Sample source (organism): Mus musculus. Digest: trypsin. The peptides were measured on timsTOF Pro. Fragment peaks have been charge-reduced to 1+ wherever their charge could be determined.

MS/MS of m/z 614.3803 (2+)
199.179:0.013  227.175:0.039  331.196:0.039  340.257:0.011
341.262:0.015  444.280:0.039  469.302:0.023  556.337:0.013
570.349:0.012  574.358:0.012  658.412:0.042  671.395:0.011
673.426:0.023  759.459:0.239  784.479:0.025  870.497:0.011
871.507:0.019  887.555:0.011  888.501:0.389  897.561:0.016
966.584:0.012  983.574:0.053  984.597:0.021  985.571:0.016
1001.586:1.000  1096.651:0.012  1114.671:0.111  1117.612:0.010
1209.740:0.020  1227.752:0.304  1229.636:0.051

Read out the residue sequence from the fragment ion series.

In neutral form, the 2+ precursor at m/z 614.3803 has a mass of 1226.746 Da.

y ions: C-terminus first, starting mass water plus a proton (19.018):
y 331.196: +312.178 = an unread stretch
y 444.280: +113.084 = L/I
y 658.412: +214.132 = a gap that fits L/I + T (order open)
y 759.459: +101.047 = T
y 888.501: +129.042 = E
y 1001.586: +113.085 = L/I
y 1114.671: +113.085 = L/I
Remainder from the last y ion to MH+: 113.08 = L/I

In the b series, reading runs from the N-terminus and begins at a proton (1.007):
b2 227.175: +226.168 = a gap consistent with L/I + L/I
b3 340.257: +113.082 = L/I
b4 469.302: +129.045 = E
b5 570.349: +101.047 = T
b 784.479: +214.130 = a gap that fits L/I + T (order open)
b 897.561: +113.082 = L/I
b 984.597: +87.036 = S
Gap between the last b ion and the whole peptide (MH+, less water): 225.15 = a gap that fits K + P (order open)

That gives LLLET[gap 214.130]LS[gap 225.15]; these steps do not settle the rest. L stands for leucine or isoleucine, which have the same mass.

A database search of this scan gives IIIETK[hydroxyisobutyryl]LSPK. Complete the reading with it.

214.130 Da is K[hydroxyisobutyryl], whose residues add up to 214.132.
225.15 Da is PK, whose residues add up to 225.148.
Whole peptide: calculated 1226.749 Da, measured 1226.746.

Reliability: 0.90
Peak labels:
1001.586 → y8
888.501 → y7
1227.752 → prec
759.459 → y6
1114.671 → y9
983.574 → y8-H2O
658.412 → y5
444.280 → y4
331.196 → y3
227.175 → b2
784.479 → b6
469.302 → b4
984.597 → b8
897.561 → b7
199.179 → a2
1096.651 → y9-H2O
966.584 → b8-H2O
570.349 → b5
340.257 → b3
870.497 → y7-H2O